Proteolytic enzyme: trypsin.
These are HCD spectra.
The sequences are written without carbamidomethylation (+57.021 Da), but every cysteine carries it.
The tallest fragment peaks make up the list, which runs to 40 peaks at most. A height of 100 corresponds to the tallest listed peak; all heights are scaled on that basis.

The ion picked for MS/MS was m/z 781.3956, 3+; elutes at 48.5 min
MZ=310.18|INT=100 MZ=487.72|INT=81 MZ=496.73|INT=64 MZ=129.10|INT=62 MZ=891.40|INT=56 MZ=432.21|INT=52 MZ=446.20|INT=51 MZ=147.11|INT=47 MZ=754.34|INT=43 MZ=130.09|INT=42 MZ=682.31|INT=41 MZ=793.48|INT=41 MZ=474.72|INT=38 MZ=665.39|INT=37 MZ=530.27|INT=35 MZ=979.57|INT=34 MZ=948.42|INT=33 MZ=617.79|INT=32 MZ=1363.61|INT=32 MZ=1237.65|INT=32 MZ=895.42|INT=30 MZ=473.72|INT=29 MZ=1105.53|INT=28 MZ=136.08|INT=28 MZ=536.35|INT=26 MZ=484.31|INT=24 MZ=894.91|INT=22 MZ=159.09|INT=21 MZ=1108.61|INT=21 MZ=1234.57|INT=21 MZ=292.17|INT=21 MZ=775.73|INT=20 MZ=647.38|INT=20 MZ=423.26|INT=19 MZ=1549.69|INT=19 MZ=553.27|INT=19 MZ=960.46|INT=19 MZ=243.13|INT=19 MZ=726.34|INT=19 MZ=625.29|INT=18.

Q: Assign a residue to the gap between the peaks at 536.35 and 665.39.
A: The gap equals 129.04 and corresponds to glutamate (E), which has a residue mass of 129.04.

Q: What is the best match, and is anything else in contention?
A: [Gln->pyro-Glu]-QLDEREHTIEEWKELIYK [almost certain]

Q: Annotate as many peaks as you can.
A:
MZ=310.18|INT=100 [y2] MZ=487.72|INT=81 [b8-H2O^2] MZ=496.73|INT=64 [b8^2] MZ=129.10|INT=62 [y1-H2O] MZ=891.40|INT=56 [b7] MZ=432.21|INT=52 [unassigned] MZ=446.20|INT=51 [b7^2] MZ=147.11|INT=47 [y1] MZ=754.34|INT=43 [b6] MZ=130.09|INT=42 [y1-NH3] MZ=682.31|INT=41 [b11^2] MZ=793.48|INT=41 [y6] MZ=474.72|INT=38 [unassigned] MZ=665.39|INT=37 [y5] MZ=530.27|INT=35 [unassigned] MZ=979.57|INT=34 [y7] MZ=948.42|INT=33 [unassigned] MZ=617.79|INT=32 [b10^2] MZ=1363.61|INT=32 [b11] MZ=1237.65|INT=32 [y9] MZ=895.42|INT=30 [b14-H2O^2 13C] MZ=473.72|INT=29 [unassigned] MZ=1105.53|INT=28 [b9] MZ=136.08|INT=28 [Y immonium] MZ=536.35|INT=26 [y4] MZ=484.31|INT=24 [internal KELI] MZ=894.91|INT=22 [b14-H2O^2] MZ=159.09|INT=21 [W immonium] MZ=1108.61|INT=21 [y8] MZ=1234.57|INT=21 [b10] MZ=292.17|INT=21 [y2-H2O] MZ=775.73|INT=20 [precursor-NH3^3] MZ=647.38|INT=20 [y5-H2O] MZ=423.26|INT=19 [y3] MZ=1549.69|INT=19 [b12] MZ=553.27|INT=19 [b9^2] MZ=960.46|INT=19 [b15^2] MZ=243.13|INT=19 [internal IE] MZ=726.34|INT=19 [unassigned] MZ=625.29|INT=18 [b5].